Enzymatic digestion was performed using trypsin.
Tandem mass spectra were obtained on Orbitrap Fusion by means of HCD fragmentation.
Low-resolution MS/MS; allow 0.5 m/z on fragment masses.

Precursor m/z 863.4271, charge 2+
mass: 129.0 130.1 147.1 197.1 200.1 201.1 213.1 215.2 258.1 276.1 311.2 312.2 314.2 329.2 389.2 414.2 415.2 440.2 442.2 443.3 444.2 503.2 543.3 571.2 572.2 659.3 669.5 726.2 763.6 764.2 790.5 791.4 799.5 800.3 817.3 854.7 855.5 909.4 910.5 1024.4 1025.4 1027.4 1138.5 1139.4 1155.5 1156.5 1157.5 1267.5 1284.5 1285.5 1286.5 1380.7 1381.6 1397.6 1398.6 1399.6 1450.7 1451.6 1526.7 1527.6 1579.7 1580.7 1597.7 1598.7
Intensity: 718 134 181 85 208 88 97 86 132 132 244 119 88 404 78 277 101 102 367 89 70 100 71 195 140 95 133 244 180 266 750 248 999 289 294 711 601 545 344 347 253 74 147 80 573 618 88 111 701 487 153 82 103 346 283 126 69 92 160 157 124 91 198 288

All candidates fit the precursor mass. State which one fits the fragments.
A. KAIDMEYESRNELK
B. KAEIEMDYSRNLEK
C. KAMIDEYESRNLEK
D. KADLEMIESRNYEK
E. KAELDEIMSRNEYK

Result: B, KAEIEMDYSRNLEK.

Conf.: very high, 99%
Annotated peaks: 147.1 is y1, 276.1 is y2, 389.2 is y3, 503.2 is y4, 659.3 is y5, 909.4 is y7, 1024.4 is y8, 1155.5 is y9, 1284.5 is y10, 1397.6 is y11, 1526.7 is y12, 1597.7 is y13, 799.5 is y13 2+, 200.1 is b2, 329.2 is b3, 442.2 is b4, 571.2 is b5, 817.3 is b7, 1450.7 is b12, 1579.7 is b13, 129.0 is y1-H2O, 258.1 is y2-H2O, 1138.5 is y9-NH3, 1267.5 is y10-NH3, 1380.7 is y11-NH3, 311.2 is b3-H2O, 414.2 is a4, 543.3 is a5, 790.5 is b13 2+ or y13-H2O 2+, 854.7 is p-H2O 2+, 443.3 is b4 M+1, 910.5 is y7 M+1, 1025.4 is y8 M+1, 1139.4 is y9-NH3 M+1, 1285.5 is y10 M+1, 1398.6 is y11 M+1, 1527.6 is y12 M+1